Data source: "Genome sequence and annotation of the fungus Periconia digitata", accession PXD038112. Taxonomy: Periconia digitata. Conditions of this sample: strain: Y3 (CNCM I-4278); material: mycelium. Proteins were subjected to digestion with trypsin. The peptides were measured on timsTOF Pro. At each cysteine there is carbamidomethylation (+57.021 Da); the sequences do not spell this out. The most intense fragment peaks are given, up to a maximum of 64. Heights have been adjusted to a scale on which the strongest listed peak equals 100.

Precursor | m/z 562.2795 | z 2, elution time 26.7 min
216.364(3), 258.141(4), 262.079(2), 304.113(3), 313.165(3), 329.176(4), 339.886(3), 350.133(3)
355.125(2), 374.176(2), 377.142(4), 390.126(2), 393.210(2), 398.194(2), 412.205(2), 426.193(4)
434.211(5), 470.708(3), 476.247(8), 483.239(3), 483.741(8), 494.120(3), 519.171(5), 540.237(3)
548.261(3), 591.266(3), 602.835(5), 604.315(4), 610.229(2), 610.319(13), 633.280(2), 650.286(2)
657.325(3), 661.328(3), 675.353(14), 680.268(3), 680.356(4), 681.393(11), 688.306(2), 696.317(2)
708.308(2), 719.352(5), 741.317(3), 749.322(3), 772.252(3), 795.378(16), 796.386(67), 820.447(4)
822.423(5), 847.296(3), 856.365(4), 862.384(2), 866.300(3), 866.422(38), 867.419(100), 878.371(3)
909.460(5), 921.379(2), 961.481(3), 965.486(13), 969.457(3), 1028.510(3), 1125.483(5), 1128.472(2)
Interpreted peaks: 680.356 = y6, 795.378 = y7, 398.194 = y7^2+, 866.422 = y8, 965.486 = y9, 483.239 = y9^2+, 258.141 = b3, 329.176 = b4, 426.193 = b5-H2O
Rank 1: ASVADADSFLK (prob. 90%)
Mods: none
Formula: C49H78N12O18
Error: -10.0 ppm
Explained intensity: 19%
Cleavages seen: 4 of 10
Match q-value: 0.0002
Organism: Periconia digitata
Residues the ladder does not order: A1-S2, A6-K11